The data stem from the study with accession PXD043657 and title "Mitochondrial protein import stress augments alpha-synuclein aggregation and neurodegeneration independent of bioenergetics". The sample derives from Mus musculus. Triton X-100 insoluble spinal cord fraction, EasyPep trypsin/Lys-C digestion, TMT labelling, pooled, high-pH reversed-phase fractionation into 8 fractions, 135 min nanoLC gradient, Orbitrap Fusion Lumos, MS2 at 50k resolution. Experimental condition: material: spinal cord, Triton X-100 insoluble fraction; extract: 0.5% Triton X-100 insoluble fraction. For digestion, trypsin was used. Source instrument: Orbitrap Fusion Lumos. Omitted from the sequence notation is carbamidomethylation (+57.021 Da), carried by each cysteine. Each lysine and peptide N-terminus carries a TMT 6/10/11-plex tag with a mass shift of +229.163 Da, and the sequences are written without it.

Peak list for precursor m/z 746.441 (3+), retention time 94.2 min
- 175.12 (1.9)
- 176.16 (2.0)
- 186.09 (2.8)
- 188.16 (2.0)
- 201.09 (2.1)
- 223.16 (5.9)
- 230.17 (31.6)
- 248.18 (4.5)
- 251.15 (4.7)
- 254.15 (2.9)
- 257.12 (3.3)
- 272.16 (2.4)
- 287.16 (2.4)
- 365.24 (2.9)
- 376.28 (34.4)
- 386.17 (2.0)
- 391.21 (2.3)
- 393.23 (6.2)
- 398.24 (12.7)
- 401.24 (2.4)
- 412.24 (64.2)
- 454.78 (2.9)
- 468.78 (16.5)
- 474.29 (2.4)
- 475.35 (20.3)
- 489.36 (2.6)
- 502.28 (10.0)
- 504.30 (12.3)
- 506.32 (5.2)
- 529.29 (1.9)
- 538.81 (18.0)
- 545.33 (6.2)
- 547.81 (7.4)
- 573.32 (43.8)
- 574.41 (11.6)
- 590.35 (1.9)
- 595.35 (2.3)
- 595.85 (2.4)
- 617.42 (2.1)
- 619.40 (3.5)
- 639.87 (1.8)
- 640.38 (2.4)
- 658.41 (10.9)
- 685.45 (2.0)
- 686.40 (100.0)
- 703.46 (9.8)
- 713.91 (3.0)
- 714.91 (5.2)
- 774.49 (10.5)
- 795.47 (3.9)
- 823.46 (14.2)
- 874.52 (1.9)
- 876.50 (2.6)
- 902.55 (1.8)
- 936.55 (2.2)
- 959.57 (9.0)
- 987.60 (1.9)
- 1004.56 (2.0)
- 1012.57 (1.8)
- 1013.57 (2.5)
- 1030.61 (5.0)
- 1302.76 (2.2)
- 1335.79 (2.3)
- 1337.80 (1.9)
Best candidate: GNTALHIASLAGQAEVVK, probability 99%
Elemental formula: C93[13C]8H171N25[15N]2O29
Explained intensity: 85%
Ion assignments:
- 175.12 (1.9) [?]
- 176.16 (2.0) [?]
- 186.09 (2.8) [GQ internal]
- 188.16 (2.0) [?]
- 201.09 (2.1) [AE internal]
- 223.16 (5.9) [LH-CO internal]
- 230.17 (31.6) [tag ion]
- 248.18 (4.5) [?]
- 251.15 (4.7) [LH internal]
- 254.15 (2.9) [IAS-H2O internal]
- 257.12 (3.3) [AGQ internal]
- 272.16 (2.4) [IAS internal]
- 287.16 (2.4) [?]
- 365.24 (2.9) [?]
- 376.28 (34.4) [y1]
- 386.17 (2.0) [GQAE internal]
- 391.21 (2.3) [?]
- 393.23 (6.2) [?]
- 398.24 (12.7) [?]
- 401.24 (2.4) [b2]
- 412.24 (64.2) [b6^2+]
- 454.78 (2.9) [?]
- 468.78 (16.5) [b7^2+]
- 474.29 (2.4) [a3]
- 475.35 (20.3) [y2]
- 489.36 (2.6) [?]
- 502.28 (10.0) [b3]
- 504.30 (12.3) [b8^2+]
- 506.32 (5.2) [?]
- 529.29 (1.9) [?]
- 538.81 (18.0) [b9-H2O^2+]
- 545.33 (6.2) [a4]
- 547.81 (7.4) [b9^2+]
- 573.32 (43.8) [b4]
- 574.41 (11.6) [y3]
- 590.35 (1.9) [?]
- 595.35 (2.3) [b10-H2O^2+]
- 595.85 (2.4) [b10-H2O^2+ isotope]
- 617.42 (2.1) [?]
- 619.40 (3.5) [?]
- 639.87 (1.8) [b11^2+]
- 640.38 (2.4) [b11^2+ isotope]
- 658.41 (10.9) [a5]
- 685.45 (2.0) [y4-H2O]
- 686.40 (100.0) [b5]
- 703.46 (9.8) [y4]
- 713.91 (3.0) [?]
- 714.91 (5.2) [?]
- 774.49 (10.5) [y5]
- 795.47 (3.9) [a6]
- 823.46 (14.2) [b6]
- 874.52 (1.9) [?]
- 876.50 (2.6) [?]
- 902.55 (1.8) [y6]
- 936.55 (2.2) [b7]
- 959.57 (9.0) [y7]
- 987.60 (1.9) [?]
- 1004.56 (2.0) [?]
- 1012.57 (1.8) [?]
- 1013.57 (2.5) [?]
- 1030.61 (5.0) [y8]
- 1302.76 (2.2) [?]
- 1335.79 (2.3) [?]
- 1337.80 (1.9) [?]
Apparently also in the isolation window: YLLQEQLK [z=2] - y2 at 489.36, b2 at 506.32, y3 at 617.42, b3 at 619.40, y5 at 874.52, b5 at 876.50, y6 at 987.60, b6 at 1004.56